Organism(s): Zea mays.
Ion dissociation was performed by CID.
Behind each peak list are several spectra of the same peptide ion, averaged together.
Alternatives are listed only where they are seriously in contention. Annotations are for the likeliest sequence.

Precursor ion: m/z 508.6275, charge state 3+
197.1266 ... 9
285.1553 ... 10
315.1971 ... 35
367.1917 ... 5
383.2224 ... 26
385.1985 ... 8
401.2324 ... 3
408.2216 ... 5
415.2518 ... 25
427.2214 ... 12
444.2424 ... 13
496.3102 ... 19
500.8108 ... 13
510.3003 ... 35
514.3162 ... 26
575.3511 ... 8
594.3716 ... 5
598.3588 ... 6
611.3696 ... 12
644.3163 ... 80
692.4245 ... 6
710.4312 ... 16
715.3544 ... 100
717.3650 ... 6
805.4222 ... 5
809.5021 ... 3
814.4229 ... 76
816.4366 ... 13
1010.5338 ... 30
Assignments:
315.1971,y3
444.2424,y4
644.3163,y6
715.3544,y7
814.4229,y8
1010.5338,y10
401.2324,b4
514.3162,b5
611.3696,b6
710.4312,b7
809.5021,b8
427.2214,y4-NH3
383.2224,b4-H2O
496.3102,b5-H2O
692.4245,b7-H2O
197.1266,internal PV
415.2518,internal STLL
First choice: VSTLLPVVAAEEPAK
Est. probability: 0.99
Explained intensity: 80%
Cleavages seen: 8 of 14
Order taken from the database: V1-L4, A10-E11, P13-K15